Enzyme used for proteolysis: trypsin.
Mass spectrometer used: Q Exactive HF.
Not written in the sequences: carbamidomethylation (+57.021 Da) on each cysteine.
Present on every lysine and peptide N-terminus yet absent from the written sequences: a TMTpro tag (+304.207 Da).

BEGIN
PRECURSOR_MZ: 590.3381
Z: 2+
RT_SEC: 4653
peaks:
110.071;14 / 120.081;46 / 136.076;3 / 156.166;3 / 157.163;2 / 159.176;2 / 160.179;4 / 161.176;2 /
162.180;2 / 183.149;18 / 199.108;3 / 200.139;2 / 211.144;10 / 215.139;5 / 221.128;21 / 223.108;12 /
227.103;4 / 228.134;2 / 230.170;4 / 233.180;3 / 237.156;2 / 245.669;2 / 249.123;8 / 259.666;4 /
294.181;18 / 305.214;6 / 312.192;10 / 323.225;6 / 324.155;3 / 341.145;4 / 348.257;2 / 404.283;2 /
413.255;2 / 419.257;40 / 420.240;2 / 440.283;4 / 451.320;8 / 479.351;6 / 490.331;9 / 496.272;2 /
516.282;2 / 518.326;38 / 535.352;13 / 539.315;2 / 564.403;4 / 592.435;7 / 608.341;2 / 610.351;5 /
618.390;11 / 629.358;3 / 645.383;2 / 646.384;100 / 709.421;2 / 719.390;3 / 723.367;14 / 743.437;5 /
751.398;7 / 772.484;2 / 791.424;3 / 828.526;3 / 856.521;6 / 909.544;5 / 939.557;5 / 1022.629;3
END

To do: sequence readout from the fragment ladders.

The precursor at m/z 590.3381 with charge 2+ has a neutral mass of 1178.662 Da.

Start at 1.007 (a proton) and follow the b series from the N-terminus:
b1 419.257: +418.250 = N with the terminal +304.21
b2 518.326: +99.069 = V
b3 646.384: +128.058 = Q
b4 743.437: +97.053 = P
b5 856.521: +113.084 = L/I
From the end of the b ladder to the whole peptide (MH+, less water): 305.14 = a stretch that the mass alone does not identify

Together the steps give NVQPL(305.14 Da), with each open stretch written as its mass. Leu and Ile weigh the same, so both are written L.

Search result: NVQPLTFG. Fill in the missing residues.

305.14 Da is TFG, whose residues add up to 305.138.
Its calculated mass is 1178.662 Da, and the precursor gives 1178.662.

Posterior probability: 99%
Peak annotations:
y2+ 223.108
y3+ 324.155
b1+ 419.257
b2+ 518.326
b3+ 646.384
b4+ 743.437
b5+ 856.521
y5-H2O+ 516.282
b3-NH3+ 629.358
b6-H2O+ 939.557
a2+ 490.331
a3+ 618.390
a5+ 828.526
int PL-CO 183.149
int VQ-CO 200.139
int PL 211.144
int LT 215.139
int TF-CO 221.128
int VQ 228.134
int TF 249.123
int PLT-H2O 294.181
int PLT 312.192
imm(F) 120.081
tag ion 305.214